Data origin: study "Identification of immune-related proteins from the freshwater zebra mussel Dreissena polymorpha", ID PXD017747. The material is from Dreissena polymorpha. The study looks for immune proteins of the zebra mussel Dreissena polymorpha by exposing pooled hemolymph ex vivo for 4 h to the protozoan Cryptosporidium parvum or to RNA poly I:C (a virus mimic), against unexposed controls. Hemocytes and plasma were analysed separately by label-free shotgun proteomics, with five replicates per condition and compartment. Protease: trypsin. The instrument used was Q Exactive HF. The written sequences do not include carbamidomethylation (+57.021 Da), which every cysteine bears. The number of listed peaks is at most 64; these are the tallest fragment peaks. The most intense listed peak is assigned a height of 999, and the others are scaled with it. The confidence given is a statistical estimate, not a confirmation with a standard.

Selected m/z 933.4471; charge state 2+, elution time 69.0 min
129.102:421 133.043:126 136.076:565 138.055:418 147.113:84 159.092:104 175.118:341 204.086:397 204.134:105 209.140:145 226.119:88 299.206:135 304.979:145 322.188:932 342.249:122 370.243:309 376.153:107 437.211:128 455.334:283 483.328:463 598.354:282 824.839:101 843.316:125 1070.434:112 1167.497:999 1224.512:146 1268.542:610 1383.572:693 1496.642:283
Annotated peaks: {"y1": 175.118, "y2": 322.188, "y3": 437.211, "y6": 843.316, "y8": 1070.434, "y9": 1167.497, "y10": 1268.542, "y11": 1383.572, "y12": 1496.642, "b3": 299.206, "b4": 370.243, "b5": 483.328, "b6": 598.354, "a4": 342.249, "a5": 455.334, "immonium C(cam)": 133.043}
Possible sequences:
1. KGLAIDTPNLMCDDFR (0.99)
Modifications: only the fixed ones; Chemical formula: C79H128N22O26S2; Intensity explained: 68%; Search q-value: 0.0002; Protein match: Asl1-like glycosyl hydrolase catalytic domain-containing protein (DPMN_048443, A0A9D4DA12); Location: 22-37; Precursor neutral mass: 1864.880 Da